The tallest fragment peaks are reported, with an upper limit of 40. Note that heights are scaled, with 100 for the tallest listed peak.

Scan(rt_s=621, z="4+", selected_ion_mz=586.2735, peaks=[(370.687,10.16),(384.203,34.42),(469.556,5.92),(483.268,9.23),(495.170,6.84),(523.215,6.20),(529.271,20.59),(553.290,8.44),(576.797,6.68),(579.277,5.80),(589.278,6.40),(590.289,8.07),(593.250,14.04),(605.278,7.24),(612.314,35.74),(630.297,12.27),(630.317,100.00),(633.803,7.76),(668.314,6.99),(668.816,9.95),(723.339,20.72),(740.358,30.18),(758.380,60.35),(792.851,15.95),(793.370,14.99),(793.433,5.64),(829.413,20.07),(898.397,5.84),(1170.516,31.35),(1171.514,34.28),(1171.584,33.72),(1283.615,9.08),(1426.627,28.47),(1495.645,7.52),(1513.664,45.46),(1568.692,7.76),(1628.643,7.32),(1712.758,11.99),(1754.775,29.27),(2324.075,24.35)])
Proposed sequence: VHFVEPGRPC[Carbamidomethyl]SC[Carbamidomethyl]SAQTEQPR (99%)
Molecular formula: C97H152N32O32S2
Theoretical neutral mass: 2341.0692 Da
Precursor mass error: -1.8 ppm
Organism: Akkermansia muciniphila
Observed mass: 2341.065 Da
Explained peaks: {"y4+": 529.271, "y5+ +T": 630.317, "y6+ +Q": 758.380, "y7+ +A": 829.413, "b3+ +VHF": 384.203, "b4+ +V": 483.268, "b5+ +E": 612.314, "b10++": 590.289, "b11++ +S": 633.803, "b12+ +C[Carbamidomethyl]": 1426.627, "b13+ +S": 1513.664, "b14++ +A": 792.851, "b15+ +Q": 1712.758, "b16+++ +T": 605.278, "y6-H2O+": 740.358, "y6-H2O++": 370.687, "b13-H2O+": 1495.645, "b16-H2O++": 898.397}

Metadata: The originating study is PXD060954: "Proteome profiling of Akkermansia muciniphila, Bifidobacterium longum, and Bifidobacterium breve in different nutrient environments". The material is from Akkermansia muciniphila ATCC BAA-835. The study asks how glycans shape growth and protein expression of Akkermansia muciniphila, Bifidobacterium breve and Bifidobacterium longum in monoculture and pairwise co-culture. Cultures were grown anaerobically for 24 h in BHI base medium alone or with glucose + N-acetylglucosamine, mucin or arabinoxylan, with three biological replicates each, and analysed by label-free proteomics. The sample: strain: ATCC BAA-835; treatment: monoculture; medium: BHI base medium; material: cell pellet; time: 24 h. The digestion used trypsin. Recorded on timsTOF Pro.